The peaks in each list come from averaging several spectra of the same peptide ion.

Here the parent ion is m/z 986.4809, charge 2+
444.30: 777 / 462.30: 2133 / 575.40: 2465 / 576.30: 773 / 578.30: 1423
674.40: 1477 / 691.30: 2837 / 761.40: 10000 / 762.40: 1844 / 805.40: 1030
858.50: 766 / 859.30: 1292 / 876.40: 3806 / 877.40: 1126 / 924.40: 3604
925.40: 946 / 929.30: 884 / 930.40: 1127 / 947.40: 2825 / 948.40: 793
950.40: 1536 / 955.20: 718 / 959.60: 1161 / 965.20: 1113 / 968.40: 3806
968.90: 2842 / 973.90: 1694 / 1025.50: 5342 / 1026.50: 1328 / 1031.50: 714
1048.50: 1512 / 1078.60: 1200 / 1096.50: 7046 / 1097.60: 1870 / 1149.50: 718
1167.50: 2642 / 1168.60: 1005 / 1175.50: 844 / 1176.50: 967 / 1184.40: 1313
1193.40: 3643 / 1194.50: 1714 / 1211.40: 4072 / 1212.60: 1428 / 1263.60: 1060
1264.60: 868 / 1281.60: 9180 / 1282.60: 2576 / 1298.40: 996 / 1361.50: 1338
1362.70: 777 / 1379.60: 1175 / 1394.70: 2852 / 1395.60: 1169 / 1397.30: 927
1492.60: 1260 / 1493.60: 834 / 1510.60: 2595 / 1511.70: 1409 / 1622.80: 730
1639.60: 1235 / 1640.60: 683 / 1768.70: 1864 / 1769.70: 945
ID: DYADLINAATYSVIEEGK
Estimated probability: 0.99
Modifications: none | Formula: C87H134N20O32 | Calculated monoisotopic mass: 1970.9473 Da | Share of listed intensity explained: 74% | Backbone bonds with an ion: 10 of 17 | From protein: Isocitrate dehydrogenase [NAD] subunit 1, mitochondrial (idh1, O13696) | Species: Schizosaccharomyces pombe | Stretches of unproven order: D1-L5, V13-I14, G17-K18
Identified fragments:
  444.30 y4-H2O
  462.30 y4
  575.40 y5 or y11-H2O++
  578.30 b5
  674.40 y6
  691.30 b6
  761.40 y7
  762.40 y7 isotope
  805.40 b7
  858.50 b8-H2O
  859.30 b8-NH3
  876.40 b8
  877.40 b8 isotope
  924.40 y8
  925.40 y8 isotope
  930.40 b9-NH3
  947.40 b9
  948.40 b9 isotope
  1025.50 y9
  1026.50 y9 isotope
  1031.50 b10-NH3
  1048.50 b10
  1078.60 y10-H2O
  1096.50 y10
  1097.60 y10 isotope
  1149.50 y11-H2O
  1167.50 y11
  1168.60 y11 isotope
  1211.40 b11
  1212.60 b11 isotope
  1263.60 y12-H2O
  1281.60 y12
  1282.60 y12 isotope
  1379.60 b13-H2O
  1394.70 y13
  1395.60 y13 isotope
  1510.60 b14
  1511.70 b14 isotope
  1768.70 b16
  1769.70 b16 isotope

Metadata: Species of origin: Schizosaccharomyces pombe. Fragmentation by CID. The fragment scans are low resolution (about ±0.5 m/z).